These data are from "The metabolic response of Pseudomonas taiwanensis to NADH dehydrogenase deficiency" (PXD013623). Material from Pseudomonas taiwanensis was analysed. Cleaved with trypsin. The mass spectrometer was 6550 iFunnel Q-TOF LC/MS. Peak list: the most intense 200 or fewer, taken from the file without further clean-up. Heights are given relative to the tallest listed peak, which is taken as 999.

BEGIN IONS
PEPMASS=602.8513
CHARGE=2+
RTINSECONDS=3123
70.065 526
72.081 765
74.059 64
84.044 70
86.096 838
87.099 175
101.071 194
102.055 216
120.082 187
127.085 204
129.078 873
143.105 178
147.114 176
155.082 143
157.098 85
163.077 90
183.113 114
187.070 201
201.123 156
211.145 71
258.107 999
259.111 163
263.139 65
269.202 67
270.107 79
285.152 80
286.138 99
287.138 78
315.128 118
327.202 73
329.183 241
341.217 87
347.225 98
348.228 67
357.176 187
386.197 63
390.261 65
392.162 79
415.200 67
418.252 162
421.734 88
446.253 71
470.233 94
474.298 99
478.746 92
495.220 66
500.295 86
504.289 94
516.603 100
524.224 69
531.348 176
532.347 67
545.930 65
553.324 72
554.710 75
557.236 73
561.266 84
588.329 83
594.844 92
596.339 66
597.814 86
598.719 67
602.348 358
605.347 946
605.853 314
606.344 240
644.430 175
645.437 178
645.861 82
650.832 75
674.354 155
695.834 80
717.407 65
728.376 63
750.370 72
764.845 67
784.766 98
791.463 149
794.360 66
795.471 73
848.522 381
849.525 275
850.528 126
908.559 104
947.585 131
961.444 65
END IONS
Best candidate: AGEVGFIIASIK
Confidence in the match: 99%
PTMs: none | Molecular formula: C56H93N13O16 | Calculated monoisotopic mass: 1203.6863 Da | Mass error: +1.4 ppm | Matched intensity: 42% | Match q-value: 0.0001 | Observed mass: 1203.688 Da | Order taken from the database: A1-E3, G5-F6, I8-A9, S10-I11
Fragment ions: 258.107 -> b3, 86.096 -> imm. L/I, 72.081 -> imm. V, 848.522 -> y8, 849.525 -> y8 isotope, 329.183 -> a4, 102.055 -> imm. E, 101.071 -> a2, 357.176 -> b4, 120.082 -> imm. F, 147.114 -> y1, 531.348 -> y5, 87.099 -> imm. L/I isotope, 644.430 -> y6, 259.111 -> b3 isotope, 674.354 -> b7, 947.585 -> y9, 850.528 -> y8 2nd isotope, 474.298 -> y9++, 286.138 -> internal GEV, 347.225 -> y3, 561.266 -> b6, 84.044 -> imm. E-H2O, 532.347 -> y5 isotope